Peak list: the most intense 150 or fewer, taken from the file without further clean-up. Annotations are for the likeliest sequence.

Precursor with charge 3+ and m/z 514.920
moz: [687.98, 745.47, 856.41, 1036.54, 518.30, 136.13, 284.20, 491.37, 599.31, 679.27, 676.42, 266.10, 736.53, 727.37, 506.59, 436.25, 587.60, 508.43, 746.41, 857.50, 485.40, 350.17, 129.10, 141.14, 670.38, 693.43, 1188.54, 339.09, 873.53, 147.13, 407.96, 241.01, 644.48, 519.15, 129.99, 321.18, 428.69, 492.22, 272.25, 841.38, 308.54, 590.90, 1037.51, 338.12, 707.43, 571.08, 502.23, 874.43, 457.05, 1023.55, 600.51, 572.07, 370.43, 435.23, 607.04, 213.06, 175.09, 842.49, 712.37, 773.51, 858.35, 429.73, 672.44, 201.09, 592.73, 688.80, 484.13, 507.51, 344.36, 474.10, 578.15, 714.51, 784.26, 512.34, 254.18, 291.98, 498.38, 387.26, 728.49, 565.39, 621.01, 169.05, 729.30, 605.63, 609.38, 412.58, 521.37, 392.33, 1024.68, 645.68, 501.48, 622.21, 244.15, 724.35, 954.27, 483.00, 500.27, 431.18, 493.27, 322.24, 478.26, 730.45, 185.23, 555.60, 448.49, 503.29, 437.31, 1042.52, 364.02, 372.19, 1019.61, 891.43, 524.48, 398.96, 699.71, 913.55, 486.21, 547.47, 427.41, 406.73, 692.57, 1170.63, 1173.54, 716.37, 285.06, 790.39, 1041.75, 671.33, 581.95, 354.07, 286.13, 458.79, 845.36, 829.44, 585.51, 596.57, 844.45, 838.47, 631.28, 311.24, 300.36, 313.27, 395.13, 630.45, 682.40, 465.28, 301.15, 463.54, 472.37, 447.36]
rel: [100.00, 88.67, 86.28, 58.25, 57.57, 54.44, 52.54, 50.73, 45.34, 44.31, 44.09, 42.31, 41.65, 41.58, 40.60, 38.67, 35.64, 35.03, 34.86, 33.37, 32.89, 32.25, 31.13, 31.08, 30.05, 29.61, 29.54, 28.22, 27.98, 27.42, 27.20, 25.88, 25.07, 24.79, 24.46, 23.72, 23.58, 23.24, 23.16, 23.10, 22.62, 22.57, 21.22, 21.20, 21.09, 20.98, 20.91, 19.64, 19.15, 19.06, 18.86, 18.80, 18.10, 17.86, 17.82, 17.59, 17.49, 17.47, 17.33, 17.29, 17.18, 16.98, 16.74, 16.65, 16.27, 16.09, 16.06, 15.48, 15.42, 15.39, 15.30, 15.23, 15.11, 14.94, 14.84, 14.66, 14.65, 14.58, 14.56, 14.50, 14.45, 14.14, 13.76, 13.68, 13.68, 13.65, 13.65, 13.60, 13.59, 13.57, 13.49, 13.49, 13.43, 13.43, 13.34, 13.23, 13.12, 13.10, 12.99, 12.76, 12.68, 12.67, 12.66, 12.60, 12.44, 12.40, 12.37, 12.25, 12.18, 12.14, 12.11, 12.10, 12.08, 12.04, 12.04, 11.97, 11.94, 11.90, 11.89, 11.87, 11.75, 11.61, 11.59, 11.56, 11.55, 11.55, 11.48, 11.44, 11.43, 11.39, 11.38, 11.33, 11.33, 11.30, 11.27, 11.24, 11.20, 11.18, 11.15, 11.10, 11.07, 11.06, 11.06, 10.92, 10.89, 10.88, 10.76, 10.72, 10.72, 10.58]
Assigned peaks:
y1	147.13
y2	284.20
y3	431.18
y4	518.30
y5	631.28
y7	745.47
y8	873.53
y9	1036.54
y10	1173.54
y10++	587.60
y11++	644.48
y12++	687.98
y13++	736.53
y13+++	491.37
b2	169.05
b6	670.38
b12++	630.45
y1-H2O	129.10
y2-H2O	266.10
y4-H2O	500.27
a2	141.14
Imm-Y	136.13
y4 isotope	519.15
y7 isotope	746.41
y8 isotope	874.43
y9 isotope	1037.51
Putative IDs:
  APSNHYQGGISFHK, secure
Modified residues: none | Calculated monoisotopic mass: 1541.7375 Da | Matched intensity: 30% | Species: Arabidopsis thaliana | Neutral mass: 1541.738 Da | Order not fixed by the main ion series: none

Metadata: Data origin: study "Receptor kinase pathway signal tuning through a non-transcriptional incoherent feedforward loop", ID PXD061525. The sample comes from Arabidopsis thaliana. Recorded for this sample: treatment: CLE45 peptide; material: roots; dose: 20 nM; time: 3 h treatment; extract: anti-GFP immunoprecipitate, gel lane 15-250 kDa. Proteins were subjected to digestion with trypsin. Note that the instrument was Orbitrap Fusion. Fragments were measured at unit resolution, so match them within 0.5 m/z.